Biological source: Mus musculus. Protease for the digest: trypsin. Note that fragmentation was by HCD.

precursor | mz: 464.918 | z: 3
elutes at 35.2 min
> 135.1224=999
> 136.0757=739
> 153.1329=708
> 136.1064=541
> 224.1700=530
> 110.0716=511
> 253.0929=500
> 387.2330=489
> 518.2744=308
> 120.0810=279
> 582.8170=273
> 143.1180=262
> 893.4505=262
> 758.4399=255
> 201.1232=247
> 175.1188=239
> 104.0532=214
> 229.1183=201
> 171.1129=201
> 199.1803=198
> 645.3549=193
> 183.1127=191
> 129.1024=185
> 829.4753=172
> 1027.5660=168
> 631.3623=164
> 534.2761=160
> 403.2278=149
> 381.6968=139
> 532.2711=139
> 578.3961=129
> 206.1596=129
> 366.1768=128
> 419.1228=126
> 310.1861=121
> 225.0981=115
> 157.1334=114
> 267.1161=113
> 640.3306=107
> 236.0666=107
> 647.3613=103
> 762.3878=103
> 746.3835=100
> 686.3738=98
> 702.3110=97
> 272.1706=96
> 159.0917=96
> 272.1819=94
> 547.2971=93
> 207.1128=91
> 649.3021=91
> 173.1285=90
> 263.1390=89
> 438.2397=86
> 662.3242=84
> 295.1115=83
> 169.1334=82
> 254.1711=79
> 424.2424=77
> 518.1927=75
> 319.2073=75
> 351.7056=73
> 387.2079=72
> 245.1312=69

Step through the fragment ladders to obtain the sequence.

The precursor at m/z 464.918 with charge 3+ has a neutral mass of 1391.732 Da.

y series, read from the C-terminus, beginning at water plus a proton (19.018):
y1 153.1329: +134.1151 = K(+6.02)
y2 224.1700: +71.0371 = A
y3 387.2330: +163.0630 = Y
y4 518.2744: +131.0414 = M
y5 631.3623: +113.0879 = L/I
y6 746.3835: +115.0212 = D
y7 893.4505: +147.0670 = F
y8 1027.5660: +134.1155 = K(+6.02)
Interval from the last y ion to the full peptide (MH+): 365.17 = a gap, left open

Reading from the N-terminal end, the b series starts at a proton (1.007):
b2 229.1183: +228.1110 = perhaps D + L/I, or E + V, or M + P (order unknown)
b3 366.1768: +137.0585 = H
b? 647.3613: +281.1845 = a gap, left open
b? 762.3878: +115.0265 = D

Partial sequence: (228.1110 Da)HK(+6.02)FDLMYAK(+6.02). Any L could be I.

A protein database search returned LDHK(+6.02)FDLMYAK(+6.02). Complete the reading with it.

Gap 228.1110 -> LD (228.111)
Total: 1391.731 Da calculated, 1391.732 Da from the precursor.

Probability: 99%
Matched peaks: 104.0532 [immonium M]; 110.0716 [immonium H]; 120.0810 [immonium F]; 135.1224 [y1-H2O]; 136.0757 [immonium Y]; 136.1064 [y1-NH3]; 153.1329 [y1]; 201.1232 [a2]; 206.1596 [y2-H2O]; 224.1700 [y2]; 225.0981 [internal DH-CO]; 229.1183 [b2]; 245.1312 [internal LM]; 253.0929 [internal DH]; 267.1161 [internal MY-CO]; 272.1819 [internal HK(+6.02)]; 295.1115 [internal MY]; 366.1768 [b3]; 381.6968 [b6^2+]; 387.2079 [internal DHK(+6.02)]; 387.2330 [y3]; 438.2397 [b7^2+]; 518.2744 [y4]; 534.2761 [internal DHK(+6.02)F]; 582.8170 [y9^2+]; 631.3623 [y5]; 640.3306 [y10^2+]; 647.3613 [b5]; 746.3835 [y6]; 762.3878 [b6]; 893.4505 [y7]; 1027.5660 [y8]